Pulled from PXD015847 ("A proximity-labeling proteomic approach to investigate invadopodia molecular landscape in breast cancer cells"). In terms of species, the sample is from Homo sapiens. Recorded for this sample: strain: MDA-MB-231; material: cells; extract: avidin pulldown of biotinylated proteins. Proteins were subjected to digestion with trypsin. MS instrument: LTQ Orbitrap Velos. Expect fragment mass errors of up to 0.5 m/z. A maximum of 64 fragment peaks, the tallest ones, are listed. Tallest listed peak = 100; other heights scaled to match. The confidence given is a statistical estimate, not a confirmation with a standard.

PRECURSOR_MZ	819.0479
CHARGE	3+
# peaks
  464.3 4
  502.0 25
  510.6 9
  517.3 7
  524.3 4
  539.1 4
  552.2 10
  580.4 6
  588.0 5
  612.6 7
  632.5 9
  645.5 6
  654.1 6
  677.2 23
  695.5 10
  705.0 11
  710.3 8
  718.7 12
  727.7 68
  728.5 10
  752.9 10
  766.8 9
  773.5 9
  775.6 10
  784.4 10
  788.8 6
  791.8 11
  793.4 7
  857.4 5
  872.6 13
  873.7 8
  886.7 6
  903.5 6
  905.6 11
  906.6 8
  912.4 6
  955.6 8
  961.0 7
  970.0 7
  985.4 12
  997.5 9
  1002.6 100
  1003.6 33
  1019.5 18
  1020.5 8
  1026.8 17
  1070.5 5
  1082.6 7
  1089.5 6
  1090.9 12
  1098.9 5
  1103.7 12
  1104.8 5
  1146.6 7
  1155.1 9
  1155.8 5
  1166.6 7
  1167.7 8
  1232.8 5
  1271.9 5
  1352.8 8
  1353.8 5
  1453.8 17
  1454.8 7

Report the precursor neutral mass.
2454.122 Da. Working: subtract the proton mass 1.00728 from the m/z, then multiply by 3.

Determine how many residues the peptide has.
The peptide has 20 residues.

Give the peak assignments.
y4 = 517.3 | y5 = 632.5 | y7 = 905.6 | y8 = 1002.6 | y8++ = 502.0 | y9 = 1103.7 | y10 = 1232.8 | y11++ = 645.5 | b6 = 773.5 | b7 = 872.6 | b8 = 1019.5 | b8++ = 510.6 | b9 = 1166.6 | b11 = 1352.8 | b11++ = 677.2 | b12 = 1453.8 | b12++ = 727.7 | b16++ = 970.0 | b17++ = 1026.8 | b15-H2O++ = 903.5 | b16-H2O++ = 961.0 | b7 iso1 = 873.7 | y7 iso1 = 906.6 | y8 iso1 = 1003.6 | b8 iso1 = 1020.5 | y9 iso1 = 1104.8 | b11 iso1 = 1353.8 | b12 iso1 = 1454.8

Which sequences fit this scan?
FIDHLM[Oxidation]VM[Oxidation]FGETPSWDLEQK
Est. probability: 98%
Alternatives: none